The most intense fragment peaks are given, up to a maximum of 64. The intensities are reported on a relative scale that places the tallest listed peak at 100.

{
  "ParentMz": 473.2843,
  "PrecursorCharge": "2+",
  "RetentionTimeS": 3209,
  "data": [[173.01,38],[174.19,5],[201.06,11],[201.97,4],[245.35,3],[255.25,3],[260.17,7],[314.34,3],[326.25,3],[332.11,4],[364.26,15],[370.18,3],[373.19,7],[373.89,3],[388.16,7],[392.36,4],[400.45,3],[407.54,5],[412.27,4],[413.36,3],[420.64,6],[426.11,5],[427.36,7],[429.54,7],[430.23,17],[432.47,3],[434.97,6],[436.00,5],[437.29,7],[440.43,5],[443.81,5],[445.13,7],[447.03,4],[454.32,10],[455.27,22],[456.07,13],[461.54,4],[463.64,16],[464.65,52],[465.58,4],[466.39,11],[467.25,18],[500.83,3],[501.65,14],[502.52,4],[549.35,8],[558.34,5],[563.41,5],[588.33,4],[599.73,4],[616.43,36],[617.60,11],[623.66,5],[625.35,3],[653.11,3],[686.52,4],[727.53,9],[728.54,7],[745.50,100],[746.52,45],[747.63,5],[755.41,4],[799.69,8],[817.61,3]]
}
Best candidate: SLEDLKLK
Confidence: very high
Other contenders: none close
Modified residues: none; Formula: C42H76N10O14; Precursor error: -0.2 ppm; Explained intensity: 59%; Precursor neutral mass: 944.554 Da
Identified fragments: 745.50 (y6), 464.65 (precursor-H2O++), 746.52 (y6 isotope), 173.01 (a2), 616.43 (y5), 430.23 (y7++), 364.26 (y6-H2O++), 501.65 (y4), 201.06 (b2), 617.60 (y5 isotope), 727.53 (y6-H2O), 799.69 (b7), 260.17 (y2), 445.13 (b4), 388.16 (y3), 558.34 (b5), 502.52 (y4 isotope), 686.52 (b6)

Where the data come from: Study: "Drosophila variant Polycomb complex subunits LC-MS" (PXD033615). This one is from Drosophila melanogaster. Protease for the digest: trypsin. For these spectra the fragmentation method was CID. Fragment tolerance: 0.5 m/z.